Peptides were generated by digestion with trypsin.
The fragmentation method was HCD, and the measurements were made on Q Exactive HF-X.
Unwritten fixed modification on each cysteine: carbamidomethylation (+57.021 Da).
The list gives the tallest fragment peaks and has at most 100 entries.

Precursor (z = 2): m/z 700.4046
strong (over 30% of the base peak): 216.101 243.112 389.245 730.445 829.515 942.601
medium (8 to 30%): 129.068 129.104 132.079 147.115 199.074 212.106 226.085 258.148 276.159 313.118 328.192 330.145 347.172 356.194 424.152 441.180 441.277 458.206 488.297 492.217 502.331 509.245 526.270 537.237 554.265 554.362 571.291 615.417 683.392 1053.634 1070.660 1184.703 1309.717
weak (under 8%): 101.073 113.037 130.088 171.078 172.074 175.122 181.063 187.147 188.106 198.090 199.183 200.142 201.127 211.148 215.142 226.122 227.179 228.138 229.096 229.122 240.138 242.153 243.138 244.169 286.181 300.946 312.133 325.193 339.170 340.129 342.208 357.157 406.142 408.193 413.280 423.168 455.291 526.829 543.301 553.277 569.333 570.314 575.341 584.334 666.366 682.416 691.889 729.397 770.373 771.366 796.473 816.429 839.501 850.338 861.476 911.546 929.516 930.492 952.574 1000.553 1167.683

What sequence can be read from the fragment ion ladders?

Precursor neutral mass is 1398.795 Da (m/z 700.4046, charge state 2+).

The y-ion series, read from the C-terminus, with a start of 19.018 (water plus a proton):
y1 147.115: +128.097 = K
y2 276.159: +129.044 = E
y3 389.245: +113.086 = L/I
y4 502.331: +113.086 = L/I
y5 615.417: +113.086 = L/I
y6 730.445: +115.028 = D
y7 829.515: +99.070 = V
y8 942.601: +113.086 = L/I
y9 1070.660: +128.059 = Q
y10 1184.703: +114.043 = N
From the final y ion to the full peptide (MH+): 215.10 = a gap (could be N + T, or Q + S, in either order)

From a start of one proton (1.007), the b ions read from the N-terminal end:
b2 216.101: +215.094 = a gap (could be N + T, or Q + S, in either order)
b3 330.145: +114.044 = N
b4 458.206: +128.061 = Q
b5 571.291: +113.085 = L/I

So far the sequence reads [215.094 Da]NQLVDLLLEK, with masses in place of the unread parts. Any L could be I.

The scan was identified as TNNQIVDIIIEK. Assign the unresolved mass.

TN accounts for the 215.094 gap (calc. 215.091).
Calculated mass 1398.772 Da; observed 1398.795 Da.

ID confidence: 99%
Assignments:
immonium Q	101.073
y1-H2O	129.104
y1-NH3	130.088
y1	147.115
a2	188.106
b2-H2O	198.090
b2-NH3	199.074
int. II-CO	199.183
int. DI-CO	201.127
int. IE-CO	215.142
b2	216.101
int. II	227.179
int. NN	229.096
int. DI	229.122
int. QI	242.153
int. NQ	243.112
int. IE	243.138
y2-H2O	258.148
y2	276.159
b3-H2O	312.133
b3-NH3	313.118
int. IVD	328.192
b3	330.145
int. DII	342.208
int. NNQ	357.157
y3	389.245
b4-NH3	441.180
int. IVDI	441.277
int. DIII	455.291
b4	458.206
y4	502.331
y9-H2O++	526.829
b5-H2O	553.277
b5-NH3	554.265
b5	571.291
y5	615.417
precursor-NH3++	691.889
y6	730.445
y7	829.515
y8	942.601
y9-NH3	1053.634
y9	1070.660
y10-NH3	1167.683
y10	1184.703